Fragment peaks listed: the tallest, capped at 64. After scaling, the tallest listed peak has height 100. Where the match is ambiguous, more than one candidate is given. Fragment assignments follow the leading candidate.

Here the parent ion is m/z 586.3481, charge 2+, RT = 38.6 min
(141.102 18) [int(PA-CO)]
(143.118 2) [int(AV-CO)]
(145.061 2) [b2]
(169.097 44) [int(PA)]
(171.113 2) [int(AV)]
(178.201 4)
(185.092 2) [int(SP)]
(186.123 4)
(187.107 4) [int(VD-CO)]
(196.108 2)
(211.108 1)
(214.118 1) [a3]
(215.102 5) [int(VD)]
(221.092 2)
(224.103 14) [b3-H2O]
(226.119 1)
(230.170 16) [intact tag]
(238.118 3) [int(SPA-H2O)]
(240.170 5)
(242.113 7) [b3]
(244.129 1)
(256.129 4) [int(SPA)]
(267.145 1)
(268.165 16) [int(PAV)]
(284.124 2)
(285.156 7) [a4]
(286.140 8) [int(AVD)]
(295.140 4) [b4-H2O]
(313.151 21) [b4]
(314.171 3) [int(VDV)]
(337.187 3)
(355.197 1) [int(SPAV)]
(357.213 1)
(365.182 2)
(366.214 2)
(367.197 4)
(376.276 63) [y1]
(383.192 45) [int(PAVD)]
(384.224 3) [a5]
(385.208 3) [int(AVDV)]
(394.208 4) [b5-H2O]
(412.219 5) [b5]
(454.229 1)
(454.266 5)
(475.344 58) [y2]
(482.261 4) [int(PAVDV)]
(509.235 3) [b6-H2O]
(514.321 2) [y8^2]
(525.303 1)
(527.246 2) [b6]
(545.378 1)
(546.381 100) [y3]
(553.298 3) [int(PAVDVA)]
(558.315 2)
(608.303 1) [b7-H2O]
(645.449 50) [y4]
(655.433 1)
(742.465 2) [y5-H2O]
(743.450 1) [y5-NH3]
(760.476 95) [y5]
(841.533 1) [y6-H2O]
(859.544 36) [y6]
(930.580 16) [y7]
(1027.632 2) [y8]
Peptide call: GSPAVDVAVK[TMT6plex], secure
Modified residues: a TMT 6/10/11-plex tag on K10 | Precursor error: +0.4 ppm | Share of listed intensity explained: 94% | Backbone bonds with an ion: 8 of 9 | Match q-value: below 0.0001 | Protein match: Transthyretin (Ttr, P07309) | Position in protein: 42-51

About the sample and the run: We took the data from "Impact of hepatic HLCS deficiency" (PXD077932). Sample organism: Mus musculus. Sample conditions: run type: fraction series; material: liver; genotype: Hlcs floxed; time: 24 h fasted; tmt mix: eGFP-injected control and iCre-injected Hlcs liver knockout; fraction: 24. Proteins were cut into peptides with trypsin. Fragment spectra were generated by HCD and measured on Orbitrap Fusion Lumos.